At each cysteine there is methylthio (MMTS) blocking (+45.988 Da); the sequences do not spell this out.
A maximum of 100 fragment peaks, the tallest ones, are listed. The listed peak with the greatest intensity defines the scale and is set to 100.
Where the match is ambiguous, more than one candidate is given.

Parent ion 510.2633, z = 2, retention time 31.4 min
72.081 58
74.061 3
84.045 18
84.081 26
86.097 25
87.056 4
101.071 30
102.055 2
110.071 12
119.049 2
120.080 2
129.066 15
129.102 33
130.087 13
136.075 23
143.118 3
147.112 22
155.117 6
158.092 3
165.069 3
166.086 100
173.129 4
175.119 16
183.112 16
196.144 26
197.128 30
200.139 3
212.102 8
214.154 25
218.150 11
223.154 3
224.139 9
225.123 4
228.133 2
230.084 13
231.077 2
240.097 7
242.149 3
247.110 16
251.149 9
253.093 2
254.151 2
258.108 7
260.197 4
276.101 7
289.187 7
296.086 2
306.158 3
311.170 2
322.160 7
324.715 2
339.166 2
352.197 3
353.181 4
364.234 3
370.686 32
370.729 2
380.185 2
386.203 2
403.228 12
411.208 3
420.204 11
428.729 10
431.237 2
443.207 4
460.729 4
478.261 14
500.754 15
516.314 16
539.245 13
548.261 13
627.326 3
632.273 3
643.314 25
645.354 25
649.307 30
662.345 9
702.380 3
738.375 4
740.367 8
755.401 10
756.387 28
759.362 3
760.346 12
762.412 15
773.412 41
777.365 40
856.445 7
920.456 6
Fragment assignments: imm. V 72.081, imm. E-H2O 84.045, imm. K-NH3 84.081, imm. L/I 86.097, imm. N 87.056, imm. Q 101.071, imm. E 102.055, y1-H2O 129.102, y1-NH3 130.087, y1 147.112, b2-CH4SO 183.112, y2-H2O 200.139, y2 218.150, b2 247.110, y3 289.187, b3-CH4SO 311.170, y4-NH3 386.203, y4 403.228, y8-CH4SO++ 428.729, y8++ 460.729, p-CH4SO++ 478.261, y5 516.314, y6 645.354, b7-CH4SO 738.375, y7-H2O 755.401, y7-NH3 756.387, y7 773.412, y8-CH4SO 856.445, y8 920.456
ID: VM(ox)QELNAAK (prob. 99%)
Elemental formula: C42H74N12O15S | Precursor mass error: +0.3 ppm | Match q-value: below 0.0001 | Protein: Post-transcriptional regulator MKT1 (MKT1, P40850) | Residues: 799-807 | Organism: Saccharomyces cerevisiae | Observed mass: 1018.512 Da | Order not fixed by the main ion series: none

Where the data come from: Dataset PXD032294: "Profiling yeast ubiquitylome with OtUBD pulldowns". The analysed material came from Saccharomyces cerevisiae. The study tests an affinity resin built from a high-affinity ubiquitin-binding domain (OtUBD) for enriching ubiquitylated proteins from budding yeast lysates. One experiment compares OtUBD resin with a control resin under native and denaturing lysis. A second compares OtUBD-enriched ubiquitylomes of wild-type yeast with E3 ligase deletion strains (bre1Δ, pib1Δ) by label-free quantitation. Experimental condition: material: whole cell lysate, affinity pulldown eluate; medium: YPD; time: mid-exponential phase. The digesting enzyme was trypsin. What were the spectra measured on? Q Exactive.